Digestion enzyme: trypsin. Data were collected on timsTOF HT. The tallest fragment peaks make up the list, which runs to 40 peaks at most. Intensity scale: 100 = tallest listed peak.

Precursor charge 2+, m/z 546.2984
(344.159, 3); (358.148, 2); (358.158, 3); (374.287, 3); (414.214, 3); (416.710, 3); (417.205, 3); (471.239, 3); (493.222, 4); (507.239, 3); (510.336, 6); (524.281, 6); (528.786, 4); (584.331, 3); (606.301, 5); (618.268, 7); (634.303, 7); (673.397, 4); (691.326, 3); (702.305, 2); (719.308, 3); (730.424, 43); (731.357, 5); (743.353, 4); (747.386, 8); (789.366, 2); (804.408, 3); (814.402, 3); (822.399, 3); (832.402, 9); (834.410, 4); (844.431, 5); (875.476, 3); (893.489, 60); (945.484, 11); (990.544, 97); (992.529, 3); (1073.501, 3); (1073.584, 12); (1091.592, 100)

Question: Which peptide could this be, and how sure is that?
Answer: TPYGYHLIK [secure]

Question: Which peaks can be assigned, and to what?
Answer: 510.336 [y4+], 673.397 [y5+], 730.424 [y6+], 893.489 [y7+], 990.544 [y8+], 719.308 [b6+], 832.402 [b7+], 416.710 [b7++], 945.484 [b8+], 344.159 [b3-H2O+], 814.402 [b7-H2O+], 804.408 [a7+], 1091.592 [precursor+], 414.214 [YHL internal], 471.239 [GYHL internal], 618.268 [PYGYH internal], 731.357 [PYGYHL internal]

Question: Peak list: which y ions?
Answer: y4, y5, y6, y7 and y8.